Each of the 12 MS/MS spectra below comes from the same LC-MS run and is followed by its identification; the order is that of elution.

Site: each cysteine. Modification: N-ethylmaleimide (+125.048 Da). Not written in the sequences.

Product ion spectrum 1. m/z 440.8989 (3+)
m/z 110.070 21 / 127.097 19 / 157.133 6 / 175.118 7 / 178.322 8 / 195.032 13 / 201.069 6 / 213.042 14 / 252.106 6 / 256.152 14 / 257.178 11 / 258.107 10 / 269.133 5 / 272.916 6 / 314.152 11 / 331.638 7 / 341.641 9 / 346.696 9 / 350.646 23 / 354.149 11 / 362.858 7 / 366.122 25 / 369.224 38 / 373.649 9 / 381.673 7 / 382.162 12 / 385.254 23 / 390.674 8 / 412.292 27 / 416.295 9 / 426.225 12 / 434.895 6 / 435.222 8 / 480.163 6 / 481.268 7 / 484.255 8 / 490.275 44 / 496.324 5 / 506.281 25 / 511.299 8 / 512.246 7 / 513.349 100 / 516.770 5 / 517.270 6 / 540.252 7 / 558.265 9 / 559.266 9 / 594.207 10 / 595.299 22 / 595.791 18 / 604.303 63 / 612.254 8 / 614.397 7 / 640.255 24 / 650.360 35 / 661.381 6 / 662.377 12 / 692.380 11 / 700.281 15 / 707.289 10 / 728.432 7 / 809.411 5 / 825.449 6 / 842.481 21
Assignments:
y3	416.295
y4	513.349
y4 2+	257.178
y5	614.397
y6	728.432
y7	842.481
y8 2+	490.275
y9 2+	604.303
b5	707.289
b5 2+	354.149
y4-NH3	496.324
y7-NH3	825.449
y8-H2O 2+	481.268
y9-H2O 2+	595.299
y9-NH3 2+	595.791
a2	314.152
precursor-H2O 3+	434.895
precursor-NH3 3+	435.222
internal HN	252.106
internal CH	366.122
internal CHN	480.163
internal CHNN	594.207
immonium H	110.070
Hits:
1) ICHNNTPLRK	near certain

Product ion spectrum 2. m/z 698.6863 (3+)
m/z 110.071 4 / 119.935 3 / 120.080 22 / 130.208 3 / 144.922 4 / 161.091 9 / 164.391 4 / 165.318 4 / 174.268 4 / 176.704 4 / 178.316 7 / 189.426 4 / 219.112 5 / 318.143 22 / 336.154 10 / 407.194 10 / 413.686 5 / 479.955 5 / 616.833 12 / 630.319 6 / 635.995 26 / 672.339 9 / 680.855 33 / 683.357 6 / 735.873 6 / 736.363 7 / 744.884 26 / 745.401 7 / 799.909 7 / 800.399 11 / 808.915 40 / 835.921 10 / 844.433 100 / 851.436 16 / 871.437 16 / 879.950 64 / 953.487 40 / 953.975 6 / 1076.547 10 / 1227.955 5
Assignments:
y8	851.436
y10	1076.547
y11 2+	616.833
y12 2+	680.855
y13 2+	744.884
y14 2+	808.915
y15 2+	844.433
y16 2+	879.950
y17 2+	953.487
y17 3+	635.995
b3	336.154
b4	407.194
y7-H2O	736.363
y12-NH3 2+	672.339
y13-H2O 2+	735.873
y14-H2O 2+	799.909
y14-NH3 2+	800.399
y15-NH3 2+	835.921
y16-NH3 2+	871.437
b3-H2O	318.143
a2	161.091
internal FA	219.112
immonium H	110.071
immonium F	120.080
Hits:
1) STFAAQQQRPQPAEAAQHK	near certain

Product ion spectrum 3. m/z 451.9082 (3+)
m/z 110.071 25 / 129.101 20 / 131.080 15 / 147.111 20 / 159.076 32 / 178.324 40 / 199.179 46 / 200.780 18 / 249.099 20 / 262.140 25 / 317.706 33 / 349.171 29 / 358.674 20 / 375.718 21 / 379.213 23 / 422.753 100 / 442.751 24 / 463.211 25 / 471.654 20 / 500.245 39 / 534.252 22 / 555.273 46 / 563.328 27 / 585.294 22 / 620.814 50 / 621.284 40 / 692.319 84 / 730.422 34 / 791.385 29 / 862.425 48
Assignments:
y1	147.111
y2	262.140
y3	349.171
y4	463.211
y5	534.252
y6	621.284
y7	692.319
y8	791.385
y9	862.425
y10 2+	500.245
y12 2+	620.814
b5	563.328
y1-H2O	129.101
y11-H2O 2+	555.273
a2	199.179
internal AS-CO	131.080
internal AS	159.076
immonium H	110.071
Hits:
1) LLQHAVASANSDK	near certain

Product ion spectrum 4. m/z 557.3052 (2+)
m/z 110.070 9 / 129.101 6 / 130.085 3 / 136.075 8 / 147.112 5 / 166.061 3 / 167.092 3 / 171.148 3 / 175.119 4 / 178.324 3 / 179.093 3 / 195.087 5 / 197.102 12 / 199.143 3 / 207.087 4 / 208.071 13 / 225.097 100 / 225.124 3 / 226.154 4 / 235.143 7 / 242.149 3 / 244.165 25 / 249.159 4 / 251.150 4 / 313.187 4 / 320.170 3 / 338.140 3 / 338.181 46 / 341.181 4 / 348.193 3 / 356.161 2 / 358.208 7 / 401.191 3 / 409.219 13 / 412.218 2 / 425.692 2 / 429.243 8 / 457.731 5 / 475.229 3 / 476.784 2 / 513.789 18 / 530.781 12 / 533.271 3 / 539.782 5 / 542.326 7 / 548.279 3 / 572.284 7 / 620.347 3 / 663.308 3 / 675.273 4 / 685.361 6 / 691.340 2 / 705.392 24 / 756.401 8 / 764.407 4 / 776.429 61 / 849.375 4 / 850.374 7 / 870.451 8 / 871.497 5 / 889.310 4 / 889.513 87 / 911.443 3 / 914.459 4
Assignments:
y1	147.112
y2	244.165
y3	358.208
y4	429.243
y5	542.326
y6	705.392
y7	776.429
y8	889.513
y9 2+	513.789
b2	225.097
b3	338.181
b4	409.219
b5	572.284
b6	685.361
b7	756.401
b8	870.451
y1-H2O	129.101
y1-NH3	130.085
y2-H2O	226.154
y3-NH3	341.181
y4-NH3	412.218
b2-H2O	207.087
b3-H2O	320.170
a2	197.102
internal HL	251.150
internal LAY	348.193
immonium H	110.070
immonium Y	136.075
Hits:
1) SHLAYLANPK	near certain

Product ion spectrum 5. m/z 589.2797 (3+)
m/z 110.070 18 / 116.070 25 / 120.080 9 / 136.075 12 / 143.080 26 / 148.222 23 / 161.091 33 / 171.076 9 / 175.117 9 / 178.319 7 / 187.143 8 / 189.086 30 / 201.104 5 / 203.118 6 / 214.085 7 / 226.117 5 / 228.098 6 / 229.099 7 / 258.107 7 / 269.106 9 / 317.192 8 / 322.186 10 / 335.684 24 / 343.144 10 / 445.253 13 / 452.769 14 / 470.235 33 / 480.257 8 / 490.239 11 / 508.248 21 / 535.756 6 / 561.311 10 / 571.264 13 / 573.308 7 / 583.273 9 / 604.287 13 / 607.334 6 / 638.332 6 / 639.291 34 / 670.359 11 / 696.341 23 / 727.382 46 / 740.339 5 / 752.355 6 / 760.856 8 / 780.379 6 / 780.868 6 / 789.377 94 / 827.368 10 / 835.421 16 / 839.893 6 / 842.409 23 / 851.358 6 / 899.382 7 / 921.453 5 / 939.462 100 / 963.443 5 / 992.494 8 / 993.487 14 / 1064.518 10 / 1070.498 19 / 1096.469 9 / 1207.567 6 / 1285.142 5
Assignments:
y1	175.117
y3	317.192
y4	445.253
y5	573.308
y6	670.359
y6 2+	335.684
y7	727.382
y8	842.409
y9	939.462
y9 2+	470.235
y10	1070.498
y10 2+	535.756
y11	1207.567
y11 2+	604.287
y15 2+	789.377
y16 2+	839.893
b2	189.086
b8	827.368
b11	1096.469
y9-H2O	921.453
y14-NH3 2+	752.355
y15-H2O 2+	780.379
y15-NH3 2+	780.868
b2-H2O	171.076
b3-H2O	228.098
a2	161.091
precursor-H2O 3+	583.273
internal AA	143.080
internal MP-CO	201.104
internal PQ	226.117
internal MP	229.099
internal GEA	258.107
internal HM	269.106
internal ALH	322.186
immonium H	110.070
Hits:
1) STGEALHMPDGPQQAAR	near certain

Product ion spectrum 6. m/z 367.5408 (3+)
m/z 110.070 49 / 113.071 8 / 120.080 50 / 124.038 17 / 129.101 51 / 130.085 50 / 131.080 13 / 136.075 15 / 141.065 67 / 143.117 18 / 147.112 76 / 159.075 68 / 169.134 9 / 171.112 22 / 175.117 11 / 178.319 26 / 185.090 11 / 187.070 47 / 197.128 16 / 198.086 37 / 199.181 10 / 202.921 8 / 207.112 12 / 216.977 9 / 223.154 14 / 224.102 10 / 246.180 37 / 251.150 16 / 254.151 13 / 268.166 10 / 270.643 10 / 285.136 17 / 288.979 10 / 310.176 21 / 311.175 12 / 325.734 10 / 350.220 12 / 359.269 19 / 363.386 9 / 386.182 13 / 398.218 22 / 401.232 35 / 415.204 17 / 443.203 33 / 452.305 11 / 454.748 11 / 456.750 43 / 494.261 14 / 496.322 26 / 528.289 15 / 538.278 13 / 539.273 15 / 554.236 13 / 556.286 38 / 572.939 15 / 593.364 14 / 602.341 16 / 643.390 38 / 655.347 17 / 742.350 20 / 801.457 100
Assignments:
y1	147.112
y2	246.180
y4	496.322
y5	643.390
y7	801.457
y7 2+	401.232
y9 2+	494.261
b2	171.112
b7	742.350
y1-H2O	129.101
y1-NH3	130.085
y8-H2O 2+	456.750
a2	143.117
internal GT-CO	131.080
internal GT-H2O	141.065
internal GT	159.075
internal GE	187.070
internal HI-CO	223.154
internal HI	251.150
internal TFH	386.182
internal FHI	398.218
internal GTFH	443.203
immonium H	110.070
immonium F	120.080
Hits:
1) LGEGTFHIVK	near certain

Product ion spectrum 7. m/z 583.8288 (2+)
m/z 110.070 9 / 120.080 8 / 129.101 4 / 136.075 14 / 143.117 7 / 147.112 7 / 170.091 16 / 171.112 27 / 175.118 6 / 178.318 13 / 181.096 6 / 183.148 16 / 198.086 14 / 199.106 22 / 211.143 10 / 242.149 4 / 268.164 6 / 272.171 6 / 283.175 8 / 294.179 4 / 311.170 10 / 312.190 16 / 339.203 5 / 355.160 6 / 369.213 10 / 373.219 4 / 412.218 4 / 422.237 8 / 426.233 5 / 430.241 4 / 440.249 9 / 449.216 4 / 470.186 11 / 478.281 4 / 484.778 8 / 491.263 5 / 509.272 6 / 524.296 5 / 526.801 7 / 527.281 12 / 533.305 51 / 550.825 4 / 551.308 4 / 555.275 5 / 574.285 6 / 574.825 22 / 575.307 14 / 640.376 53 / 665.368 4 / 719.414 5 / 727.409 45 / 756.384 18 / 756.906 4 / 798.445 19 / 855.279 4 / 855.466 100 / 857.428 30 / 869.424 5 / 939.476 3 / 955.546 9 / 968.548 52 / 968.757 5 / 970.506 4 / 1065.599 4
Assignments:
y1	175.118
y2	272.171
y3	373.219
y4	430.241
y6	640.376
y7	727.409
y8	798.445
y9	855.466
y10	968.548
y10 2+	484.778
y11	1065.599
y11 2+	533.305
b2	199.106
b3	312.190
b4	369.213
b5	440.249
b6	527.281
y11-H2O 2+	524.296
b2-H2O	181.096
b3-H2O	294.179
b5-H2O	422.237
b6-H2O	509.272
b8-H2O	719.414
a2	171.112
precursor-H2O 2+	574.825
internal PL-CO	183.148
internal PL	211.143
internal LGA	242.149
internal PLG	268.164
internal PLGA	339.203
internal PLGAS	426.233
Hits:
1) TPLGASPLGTPR	near certain

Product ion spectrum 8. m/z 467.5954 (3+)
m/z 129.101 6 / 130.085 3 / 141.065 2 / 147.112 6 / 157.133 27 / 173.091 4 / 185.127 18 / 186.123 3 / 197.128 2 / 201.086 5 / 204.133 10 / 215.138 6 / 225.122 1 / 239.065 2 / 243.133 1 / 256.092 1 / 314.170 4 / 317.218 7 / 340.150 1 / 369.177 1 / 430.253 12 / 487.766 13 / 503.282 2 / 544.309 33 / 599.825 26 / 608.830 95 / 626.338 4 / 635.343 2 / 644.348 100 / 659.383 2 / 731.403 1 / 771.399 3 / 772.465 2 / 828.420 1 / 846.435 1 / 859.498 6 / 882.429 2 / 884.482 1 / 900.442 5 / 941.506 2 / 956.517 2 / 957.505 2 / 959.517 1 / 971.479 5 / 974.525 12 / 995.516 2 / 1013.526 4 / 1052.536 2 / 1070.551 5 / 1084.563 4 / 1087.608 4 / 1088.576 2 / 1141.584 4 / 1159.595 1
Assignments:
y1	147.112
y2	204.133
y3	317.218
y5	503.282
y6	659.383
y7	772.465
y8	859.498
y8 2+	430.253
y9	974.525
y9 2+	487.766
y10	1087.608
y10 2+	544.309
y11 2+	608.830
y12 2+	644.348
b2	185.127
b3	314.170
b10	1084.563
y1-H2O	129.101
y1-NH3	130.085
y2-H2O	186.123
y9-H2O	956.517
y9-NH3	957.505
y11-H2O 2+	599.825
y12-H2O 2+	635.343
a2	157.133
internal AE-CO	173.091
internal AE	201.086
internal EL-CO	215.138
internal EL-H2O	225.122
internal EL	243.133
Hits:
1) LAELDSLRGELGK	near certain

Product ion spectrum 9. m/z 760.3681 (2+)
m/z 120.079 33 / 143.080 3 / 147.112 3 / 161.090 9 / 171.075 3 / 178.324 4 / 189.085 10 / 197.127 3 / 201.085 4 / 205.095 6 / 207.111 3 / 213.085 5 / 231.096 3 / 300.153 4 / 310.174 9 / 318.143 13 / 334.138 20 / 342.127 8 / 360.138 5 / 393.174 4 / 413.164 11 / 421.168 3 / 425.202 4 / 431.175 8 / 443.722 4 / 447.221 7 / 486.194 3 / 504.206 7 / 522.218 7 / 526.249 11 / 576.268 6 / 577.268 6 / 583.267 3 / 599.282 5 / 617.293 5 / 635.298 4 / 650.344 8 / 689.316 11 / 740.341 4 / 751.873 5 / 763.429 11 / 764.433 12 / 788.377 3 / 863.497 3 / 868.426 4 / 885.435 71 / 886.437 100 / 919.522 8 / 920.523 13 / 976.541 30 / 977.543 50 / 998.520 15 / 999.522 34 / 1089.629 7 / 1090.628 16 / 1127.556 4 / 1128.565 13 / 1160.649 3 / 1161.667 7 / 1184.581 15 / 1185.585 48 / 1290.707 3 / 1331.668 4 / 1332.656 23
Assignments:
y1	147.112
y2	310.174
y3	425.202
y4	526.249
y5	689.316
y6	788.377
y7	885.435
y8	998.520
y9	1127.556
y10	1184.581
y11	1331.668
b2	189.085
b4	393.174
b5	522.218
b6	635.298
b2-H2O	171.075
b3-H2O	318.143
b5-H2O	504.206
b6-H2O	617.293
a2	161.090
internal GEL	300.153
internal FGE	334.138
internal SFGE	421.168
internal FGEL	447.221
internal PVYTD	576.268
immonium F	120.079
Hits:
1) TSFGELPVYTDYK	near certain
Probable second peptide in the scan: ETEALGGVLSTSLSR (2+), giving b2 231.096, b3 360.138, b4 431.175, y6 650.344, y7 763.429, y9 919.522, y10 976.541, y11 1089.629

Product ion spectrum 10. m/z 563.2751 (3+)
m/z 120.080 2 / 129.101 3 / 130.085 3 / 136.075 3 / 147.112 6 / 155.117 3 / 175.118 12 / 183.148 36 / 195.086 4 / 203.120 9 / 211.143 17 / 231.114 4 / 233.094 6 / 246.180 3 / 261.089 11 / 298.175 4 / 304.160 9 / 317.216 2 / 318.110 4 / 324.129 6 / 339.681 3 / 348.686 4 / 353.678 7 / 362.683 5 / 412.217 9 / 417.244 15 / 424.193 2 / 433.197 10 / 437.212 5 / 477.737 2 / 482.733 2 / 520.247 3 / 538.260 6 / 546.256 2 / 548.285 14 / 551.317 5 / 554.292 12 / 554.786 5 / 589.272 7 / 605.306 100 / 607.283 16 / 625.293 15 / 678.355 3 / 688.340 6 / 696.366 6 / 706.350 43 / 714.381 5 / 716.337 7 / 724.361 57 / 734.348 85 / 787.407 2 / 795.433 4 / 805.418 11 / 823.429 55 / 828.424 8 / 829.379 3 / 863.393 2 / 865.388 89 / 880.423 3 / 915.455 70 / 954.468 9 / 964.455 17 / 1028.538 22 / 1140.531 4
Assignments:
y1	175.118
y2	304.160
y3	417.244
y4	548.285
y5	605.306
y6	734.348
y7	865.388
y7 2+	433.197
y8	964.455
y8 2+	482.733
b2	195.086
b3	324.129
b4	437.212
b5	538.260
b6	625.293
b7	724.361
b7 2+	362.683
b8	823.429
b8 2+	412.217
b9	954.468
b9 2+	477.737
b11	1140.531
y6-H2O	716.337
y7-H2O 2+	424.193
b5-H2O	520.247
b6-H2O	607.283
b7-H2O	706.350
b7-H2O 2+	353.678
b8-H2O	805.418
a7	696.366
a8	795.433
internal VM-CO	203.120
internal VM	231.114
internal ME-CO	233.094
internal ME	261.089
internal MEG	318.110
Hits:
1) GHELTSVVMEGMLER	near certain

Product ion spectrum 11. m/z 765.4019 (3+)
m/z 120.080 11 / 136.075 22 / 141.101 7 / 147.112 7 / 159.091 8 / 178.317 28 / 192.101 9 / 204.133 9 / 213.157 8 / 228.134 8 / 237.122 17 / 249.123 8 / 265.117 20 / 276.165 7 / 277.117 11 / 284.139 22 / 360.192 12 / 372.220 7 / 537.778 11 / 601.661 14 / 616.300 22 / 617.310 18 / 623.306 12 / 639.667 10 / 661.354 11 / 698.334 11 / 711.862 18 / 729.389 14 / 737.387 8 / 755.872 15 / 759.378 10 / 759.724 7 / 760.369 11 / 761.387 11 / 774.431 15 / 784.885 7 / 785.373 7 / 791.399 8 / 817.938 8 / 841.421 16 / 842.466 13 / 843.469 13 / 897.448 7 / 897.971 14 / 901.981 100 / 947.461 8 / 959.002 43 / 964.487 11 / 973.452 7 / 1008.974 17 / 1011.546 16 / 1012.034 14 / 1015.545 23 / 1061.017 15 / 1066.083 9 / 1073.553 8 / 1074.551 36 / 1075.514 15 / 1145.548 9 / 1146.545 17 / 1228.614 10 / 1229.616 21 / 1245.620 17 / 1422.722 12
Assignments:
y1	147.112
y2	204.133
y7	661.354
y8	774.431
y12	1228.614
y14	1422.722
y14 2+	711.862
y15 2+	761.387
y16 2+	817.938
y18 2+	901.981
y19 2+	959.002
y19 3+	639.667
y20 2+	1015.545
y21 2+	1066.083
b2	265.117
b21 2+	1074.551
y4-H2O	372.220
b3-H2O	360.192
a2	237.122
precursor-NH3 3+	759.724
internal IV	213.157
internal IN	228.134
immonium Y	136.075
Hits:
1) YTINPAIVHGMSHVIGDVSVGK	near certain

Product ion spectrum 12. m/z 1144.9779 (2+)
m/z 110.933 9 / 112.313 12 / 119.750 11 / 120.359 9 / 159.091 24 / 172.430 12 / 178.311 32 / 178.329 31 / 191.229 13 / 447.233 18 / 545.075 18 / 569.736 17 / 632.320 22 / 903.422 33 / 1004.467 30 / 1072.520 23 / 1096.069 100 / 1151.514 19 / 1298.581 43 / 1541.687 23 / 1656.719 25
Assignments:
y3	447.233
y5	632.320
y8	903.422
y9	1004.467
y10	1151.514
y11	1298.581
y13	1541.687
y14	1656.719
immonium W	159.091
Hits:
1) ESWTEDGWFM[Oxidation]TGDVGQWNK	very likely

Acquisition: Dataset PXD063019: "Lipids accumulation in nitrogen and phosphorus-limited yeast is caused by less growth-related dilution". The study's record names Yarrowia lipolytica and Rhodotorula toruloides. Digestion was done with trypsin. How were the ions fragmented? By HCD.